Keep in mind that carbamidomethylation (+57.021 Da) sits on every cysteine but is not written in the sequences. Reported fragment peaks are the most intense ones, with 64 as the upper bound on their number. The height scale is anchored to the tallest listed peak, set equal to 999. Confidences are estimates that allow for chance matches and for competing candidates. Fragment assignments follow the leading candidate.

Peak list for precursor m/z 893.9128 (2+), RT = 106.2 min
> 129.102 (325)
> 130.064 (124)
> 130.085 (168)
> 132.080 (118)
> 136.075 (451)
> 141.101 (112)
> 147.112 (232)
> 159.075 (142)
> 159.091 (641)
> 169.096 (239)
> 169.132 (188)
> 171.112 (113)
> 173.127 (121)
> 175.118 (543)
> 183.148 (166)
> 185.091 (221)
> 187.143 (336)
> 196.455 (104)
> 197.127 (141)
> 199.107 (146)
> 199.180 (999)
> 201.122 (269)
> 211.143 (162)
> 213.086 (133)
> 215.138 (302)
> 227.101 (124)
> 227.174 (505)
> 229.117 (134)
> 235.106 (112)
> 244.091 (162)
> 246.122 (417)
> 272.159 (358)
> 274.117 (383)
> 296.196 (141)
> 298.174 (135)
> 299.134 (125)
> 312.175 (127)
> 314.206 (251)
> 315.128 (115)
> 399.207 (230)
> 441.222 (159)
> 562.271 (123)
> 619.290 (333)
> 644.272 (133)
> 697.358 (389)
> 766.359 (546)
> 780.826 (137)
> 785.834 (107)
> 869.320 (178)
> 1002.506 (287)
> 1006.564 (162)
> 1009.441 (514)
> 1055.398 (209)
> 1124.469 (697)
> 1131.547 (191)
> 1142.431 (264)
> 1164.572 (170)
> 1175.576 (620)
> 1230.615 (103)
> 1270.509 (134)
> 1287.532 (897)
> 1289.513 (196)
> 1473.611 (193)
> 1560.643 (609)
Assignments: y1+ +R (175.118), y2+ +H (312.175), y3+ +S (399.207), y4+ +Y (562.271), y5+ +G (619.290), y6+ +F (766.359), y8+ +NE (1009.441), y9+ +D (1124.469), y10+ +Y (1287.532), y10++ (644.272), y11+ +W (1473.611), y12+ +S (1560.643), y12++ (780.826), b2+ +LI (227.174), b3+ +S (314.206), y10-NH3+ (1270.509), b3-H2O+ (296.196), a2+ (199.180), internal IS-CO (173.127), internal IS (201.122), internal NE (244.091), internal SW-CO (246.122), internal SW (274.117), immonium Y (136.075), immonium W (159.091)
ID: LISWYDNEFGYSHR
Assignment confidence: secure, 99%
Error: -0.0 ppm
Share of listed intensity explained: 56%
Backbone bonds with an ion: 11 of 13
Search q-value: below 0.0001
Species: Sparus aurata
Observed mass: 1785.811 Da
Order not shown by the fragments: N7-E8

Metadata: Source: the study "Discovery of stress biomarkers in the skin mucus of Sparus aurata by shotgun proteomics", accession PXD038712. Species of origin: Sparus aurata. Conditions of this sample: material: skin mucus; treatment: hypoxia. Proteins were subjected to digestion with trypsin. Acquisition was done on Q Exactive.